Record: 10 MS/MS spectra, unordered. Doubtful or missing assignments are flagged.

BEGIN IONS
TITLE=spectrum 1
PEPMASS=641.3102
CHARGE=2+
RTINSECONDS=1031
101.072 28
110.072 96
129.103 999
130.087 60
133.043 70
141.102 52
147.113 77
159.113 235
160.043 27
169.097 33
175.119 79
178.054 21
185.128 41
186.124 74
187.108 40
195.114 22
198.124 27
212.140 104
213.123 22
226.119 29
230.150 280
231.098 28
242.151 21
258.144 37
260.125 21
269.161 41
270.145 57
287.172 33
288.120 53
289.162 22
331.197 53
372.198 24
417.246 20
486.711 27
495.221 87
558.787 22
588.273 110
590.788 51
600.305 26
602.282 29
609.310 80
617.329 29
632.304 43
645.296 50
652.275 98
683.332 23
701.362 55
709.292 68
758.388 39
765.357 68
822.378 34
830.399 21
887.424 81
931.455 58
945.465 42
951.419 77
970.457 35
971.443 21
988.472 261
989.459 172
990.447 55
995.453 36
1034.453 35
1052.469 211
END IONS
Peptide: TKTE[Carbamidomethyl]ISEM[Oxidation]NR 55%; else TKTEISE[Carbamidomethyl]M[Oxidation]NR 20%
Matched peaks (best match): b2 at 230.150 | y8-CH4SO at 988.472 | y8 at 1052.469 | y5-CH4SO at 588.273 | b2-H2O at 212.140 | y5 at 652.275 | y7-CH4SO at 887.424 | p-CH4SO^2 at 609.310 | y1 at 175.119 | y7 at 951.419 | y6 at 765.357 | y6-CH4SO at 701.362 | b3 at 331.197 | y9^2 at 590.788 | p-H2O^2 at 632.304 | y8-H2O at 1034.453 | y3-CH4SO at 372.198 | y9-CH4SO^2 at 558.787 | b2-NH3 at 213.123 | y2 at 289.162

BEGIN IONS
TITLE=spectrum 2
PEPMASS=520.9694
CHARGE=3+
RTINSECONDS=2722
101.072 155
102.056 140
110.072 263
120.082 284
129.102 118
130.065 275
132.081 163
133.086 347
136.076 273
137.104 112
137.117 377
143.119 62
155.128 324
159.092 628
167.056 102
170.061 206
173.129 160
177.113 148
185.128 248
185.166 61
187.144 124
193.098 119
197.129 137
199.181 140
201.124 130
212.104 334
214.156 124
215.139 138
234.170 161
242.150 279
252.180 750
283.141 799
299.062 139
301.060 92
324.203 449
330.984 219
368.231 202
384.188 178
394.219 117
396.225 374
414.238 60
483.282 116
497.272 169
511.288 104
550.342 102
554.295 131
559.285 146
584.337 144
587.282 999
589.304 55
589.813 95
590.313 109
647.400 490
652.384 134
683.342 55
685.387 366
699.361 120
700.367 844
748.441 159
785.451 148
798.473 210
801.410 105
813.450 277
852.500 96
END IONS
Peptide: QR[Label:13C(6)15N(4)]YEILTPNAIPK[Label:13C(6)15N(2)] 99%
Calculated monoisotopic mass: 1559.8790 Da
Bond coverage: 7 of 12
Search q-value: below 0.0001
Matched peaks: b4 at 587.282 | b5 at 700.367 | int PNA at 283.141 | y2 at 252.180 | y6 at 647.400 | y6^2 at 324.203 | y1-H2O at 137.117 | int PNAI at 396.225 | y1 at 155.128 | b6 at 813.450 | imm Y at 136.076 | int TPNA at 384.188 | b8-H2O^2 at 497.272 | y2-H2O at 234.170 | y7 at 748.441 | a1 at 101.072 | a6 at 785.451 | a4 at 559.285 | imm E at 102.056 | b9-H2O^2 at 554.295 | b10-H2O^2+i at 590.313 | y5 at 550.342 | b10-H2O^2 at 589.813 | b5-NH3 at 683.342

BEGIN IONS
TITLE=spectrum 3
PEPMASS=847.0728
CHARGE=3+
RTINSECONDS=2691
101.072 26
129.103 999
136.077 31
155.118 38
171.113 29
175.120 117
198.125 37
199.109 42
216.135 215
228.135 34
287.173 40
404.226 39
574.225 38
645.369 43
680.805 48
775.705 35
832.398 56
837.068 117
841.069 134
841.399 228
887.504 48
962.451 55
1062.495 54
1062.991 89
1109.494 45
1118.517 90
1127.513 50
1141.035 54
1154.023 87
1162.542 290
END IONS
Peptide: SKAEAESLYQSKYEELQITAGR with a calcium ion in place of two protons (+37.947 Da) (unlocalised) 40%
Matched peaks: y20^2 at 1162.542 | p-NH3^3 at 841.399 | b2 at 216.135 | p-H2O^3 at 841.069 | y1 at 175.120 | y19-NH3^2 at 1118.517 | y18^2+i at 1062.991 | y20-NH3^2 at 1154.023 | y18^2 at 1062.495 | y8 at 887.504 | y6 at 645.369 | b2-NH3 at 199.109 | b3 at 287.173 | y4 at 404.226 | b2-H2O at 198.125 | imm Y at 136.077 | imm Q at 101.072

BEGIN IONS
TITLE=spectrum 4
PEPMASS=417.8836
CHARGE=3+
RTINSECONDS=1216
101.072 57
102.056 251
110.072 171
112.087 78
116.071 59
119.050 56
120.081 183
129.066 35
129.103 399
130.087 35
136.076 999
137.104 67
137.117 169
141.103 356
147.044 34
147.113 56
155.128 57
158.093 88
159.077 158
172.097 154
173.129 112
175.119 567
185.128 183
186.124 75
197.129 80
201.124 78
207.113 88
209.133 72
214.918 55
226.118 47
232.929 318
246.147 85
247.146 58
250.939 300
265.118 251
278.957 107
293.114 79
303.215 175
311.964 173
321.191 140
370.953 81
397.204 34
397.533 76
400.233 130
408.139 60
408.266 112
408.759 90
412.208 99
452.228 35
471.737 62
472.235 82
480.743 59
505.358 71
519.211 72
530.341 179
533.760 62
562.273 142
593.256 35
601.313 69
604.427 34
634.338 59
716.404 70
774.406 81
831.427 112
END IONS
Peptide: KYEDE[Carbamidomethyl]INKR 55%; else KYE[Carbamidomethyl]DEINKR 10%; else KYED[Carbamidomethyl]EINKR 5%
Matched peaks (best match): imm Y at 136.076 | y1 at 175.119 | imm E at 102.056 | y4 at 530.341 | y2 at 303.215 | y8^2 at 562.273 | y3-NH3 at 400.233 | y6 at 831.427 | p-NH3^3 at 412.208 | y1-NH3 at 158.093 | y7-NH3^2 at 472.235 | imm R-NH3 at 112.087 | b4-NH3 at 519.211 | y3^2 at 209.133 | y5 at 716.404 | y7-H2O^2 at 471.737 | int YED at 408.139 | y7^2 at 480.743

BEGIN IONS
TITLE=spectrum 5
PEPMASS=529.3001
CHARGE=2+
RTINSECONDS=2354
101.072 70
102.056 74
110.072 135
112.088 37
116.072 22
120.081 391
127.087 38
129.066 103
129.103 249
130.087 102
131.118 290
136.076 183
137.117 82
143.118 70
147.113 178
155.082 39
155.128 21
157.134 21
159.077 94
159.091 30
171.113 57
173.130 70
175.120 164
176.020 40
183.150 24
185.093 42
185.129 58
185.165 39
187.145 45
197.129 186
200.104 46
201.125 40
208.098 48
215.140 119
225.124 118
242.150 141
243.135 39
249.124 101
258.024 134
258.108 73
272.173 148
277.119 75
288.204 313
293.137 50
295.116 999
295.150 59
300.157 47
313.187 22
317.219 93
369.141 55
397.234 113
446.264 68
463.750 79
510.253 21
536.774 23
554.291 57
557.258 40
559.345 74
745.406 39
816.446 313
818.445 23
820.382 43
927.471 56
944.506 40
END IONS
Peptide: LQAE[Carbamidomethyl]IEGLK 90%
Calculated monoisotopic mass: 1056.5815 Da
Bond coverage: 7 of 8
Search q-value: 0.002
From protein: Keratin, type II cytoskeletal 8 (KRT8, P05787)
Matched peaks: y7 at 816.446 | y1-H2O at 129.103 | y1 at 147.113 | b2 at 242.150 | b2-NH3 at 225.124 | y1-NH3 at 130.087 | y3 at 317.219 | y8-H2O^2 at 463.750 | imm E at 102.056 | y5 at 559.345 | imm Q at 101.072 | y4 at 446.264 | y8-NH3 at 927.471 | y8 at 944.506 | y6 at 745.406 | b3 at 313.187

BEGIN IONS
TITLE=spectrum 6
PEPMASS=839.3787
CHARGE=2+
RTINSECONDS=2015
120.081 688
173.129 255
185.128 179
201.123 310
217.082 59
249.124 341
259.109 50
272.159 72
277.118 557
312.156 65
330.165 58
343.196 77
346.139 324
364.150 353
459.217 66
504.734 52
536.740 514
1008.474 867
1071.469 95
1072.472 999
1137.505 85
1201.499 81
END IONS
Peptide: FESLEPEM[Oxidation]NNQASR[Label:13C(6)15N(4)] 99%
Calculated monoisotopic mass: 1676.7340 Da
Bond coverage: 6 of 13
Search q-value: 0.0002
From protein: Spectrin beta chain, non-erythrocytic 1 (SPTBN1, Q01082)
Matched peaks: y9 at 1072.472 | y9-CH4SO at 1008.474 | imm F at 120.081 | b2 at 277.118 | y9^2 at 536.740 | b3 at 364.150 | a2 at 249.124 | b3-H2O at 346.139 | int SL at 201.123 | int SL-CO at 173.129 | y1 at 185.128 | y3 at 343.196 | y2 at 272.159 | int ESL-H2O at 312.156 | int ES at 217.082 | int ESL at 330.165 | b2-H2O at 259.109

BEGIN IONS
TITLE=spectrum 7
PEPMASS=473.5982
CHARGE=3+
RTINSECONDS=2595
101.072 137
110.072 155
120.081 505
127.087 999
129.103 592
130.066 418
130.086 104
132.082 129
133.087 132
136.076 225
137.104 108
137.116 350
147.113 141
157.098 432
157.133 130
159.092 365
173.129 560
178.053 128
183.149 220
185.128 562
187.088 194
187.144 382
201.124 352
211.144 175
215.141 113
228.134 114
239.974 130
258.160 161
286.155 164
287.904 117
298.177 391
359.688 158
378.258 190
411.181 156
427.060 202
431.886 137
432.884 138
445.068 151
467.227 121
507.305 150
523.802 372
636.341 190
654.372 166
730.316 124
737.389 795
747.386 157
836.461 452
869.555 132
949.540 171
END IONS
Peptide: VWSPLVTEEGK[Label:13C(6)15N(2)]R[Label:13C(6)15N(4)] 99%
Calculated monoisotopic mass: 1417.7684 Da
Bond coverage: 9 of 11
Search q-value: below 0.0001
From protein: PDZ and LIM domain protein 1 (PDLIM1, O00151)
Matched peaks: y6 at 737.389 | y1 at 185.128 | y7 at 836.461 | int SPL at 298.177 | y9^2 at 523.802 | imm W at 159.092 | y5 at 636.341 | y3 at 378.258 | y8 at 949.540 | b2 at 286.155 | a2 at 258.160 | y4 at 507.305

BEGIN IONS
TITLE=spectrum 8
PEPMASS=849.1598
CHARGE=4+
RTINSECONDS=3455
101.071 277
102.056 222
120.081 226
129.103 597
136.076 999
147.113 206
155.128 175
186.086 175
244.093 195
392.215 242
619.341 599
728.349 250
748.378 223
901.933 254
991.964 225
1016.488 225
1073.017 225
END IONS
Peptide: KDIENQYETQITQIEHEVSSSGQEVQSSAK picked at isotope +1 35%; else KDIENQYETQITQIEHEVSSSGQ[Deamidated]EVQSSAK 10%; else KDIENQYETQITQ[Deamidated]IEHEVSSSGQEVQSSAK 10%
Matched peaks (best match): imm Y at 136.076 | y6 at 619.341 | y1-H2O at 129.103 | imm Q at 101.071 | b6 at 728.349 | y4 at 392.215 | y7 at 748.378 | imm E at 102.056 | y1 at 147.113 | int EN at 244.093 | int GQ at 186.086

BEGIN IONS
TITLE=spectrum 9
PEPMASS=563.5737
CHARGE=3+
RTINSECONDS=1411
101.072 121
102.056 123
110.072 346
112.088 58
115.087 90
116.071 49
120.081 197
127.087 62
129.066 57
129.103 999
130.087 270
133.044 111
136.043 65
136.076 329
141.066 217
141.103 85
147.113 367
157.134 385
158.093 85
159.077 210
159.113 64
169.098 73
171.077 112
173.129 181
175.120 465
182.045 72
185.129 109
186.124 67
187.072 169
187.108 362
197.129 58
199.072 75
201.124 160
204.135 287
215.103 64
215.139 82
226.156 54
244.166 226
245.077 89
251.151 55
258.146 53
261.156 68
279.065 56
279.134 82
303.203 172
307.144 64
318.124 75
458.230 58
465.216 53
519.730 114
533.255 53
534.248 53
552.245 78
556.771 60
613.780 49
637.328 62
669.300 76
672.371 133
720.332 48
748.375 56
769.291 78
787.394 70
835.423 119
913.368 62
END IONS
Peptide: ADM[Oxidation]EDLM[Dioxidation]SSKDDVGK 90%
Calculated monoisotopic mass: 1687.6917 Da
Bond coverage: 8 of 14
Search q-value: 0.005
From protein: Myosin-10 (MYH10, P35580)
Matched peaks: y1-H2O at 129.103 | y1 at 147.113 | y2-NH3 at 187.108 | y2 at 204.135 | y1-NH3 at 130.087 | a2 at 159.077 | y3 at 303.203 | b2 at 187.072 | imm E at 102.056 | y8 at 835.423 | y12-H2O^2 at 669.300 | y2-H2O at 186.124 | y7 at 748.375 | y5 at 533.255 | y11^2 at 613.780

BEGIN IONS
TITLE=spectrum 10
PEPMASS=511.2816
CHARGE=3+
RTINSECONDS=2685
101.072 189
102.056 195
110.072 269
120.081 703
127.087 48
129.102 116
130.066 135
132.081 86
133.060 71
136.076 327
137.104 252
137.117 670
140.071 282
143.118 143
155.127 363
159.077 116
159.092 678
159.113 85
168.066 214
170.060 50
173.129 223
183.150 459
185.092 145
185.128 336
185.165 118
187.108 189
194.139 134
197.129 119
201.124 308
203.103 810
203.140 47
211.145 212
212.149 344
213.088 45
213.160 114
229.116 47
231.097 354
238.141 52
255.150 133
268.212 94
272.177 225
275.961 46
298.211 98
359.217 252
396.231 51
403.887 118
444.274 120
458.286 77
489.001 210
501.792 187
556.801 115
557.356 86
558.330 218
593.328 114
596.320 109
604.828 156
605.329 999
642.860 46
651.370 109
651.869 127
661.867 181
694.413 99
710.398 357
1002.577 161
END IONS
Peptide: TEWLDGK[Label:13C(6)15N(2)]HVVFGK[Label:13C(6)15N(2)] 99%
Calculated monoisotopic mass: 1530.8166 Da
Bond coverage: 10 of 12
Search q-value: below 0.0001
From protein: Peptidyl-prolyl cis-trans isomerase A (PPIA, P62937)
Matched peaks: a2 at 203.103 | imm F at 120.081 | imm W at 159.092 | y1-H2O at 137.117 | y1 at 155.127 | b2 at 231.097 | y2 at 212.149 | imm H at 110.072 | y3 at 359.217 | y10^2 at 558.330 | imm E at 102.056 | y9^2 at 501.792 | y9 at 1002.577 | y2-H2O at 194.139 | y11^2+i at 651.869 | y8^2 at 444.274 | y11^2 at 651.370 | y6 at 694.413 | y5 at 557.356 | y4 at 458.286 | y11-NH3^2 at 642.860 | b2-H2O at 213.088

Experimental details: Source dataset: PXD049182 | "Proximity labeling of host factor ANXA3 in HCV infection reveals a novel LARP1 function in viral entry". SILAC-labeled Huh7.5 cells, biotin labeling, streptavidin pull-down of mixed light/heavy lysates, SDS-PAGE and in-gel trypsin digestion; nanoAcquity C18 60 min gradient, Q Exactive DDA top15 HCD. Recorded for this sample: organism: Homo sapiens; hepatitis C virus; strain: Huh7.5; material: cell lysate streptavidin pull-down; extract: biotinylated proteins, streptavidin enrichment, in-gel trypsin digest. The enzyme used for digestion was trypsin. Instrument and fragmentation method: Q Exactive, HCD.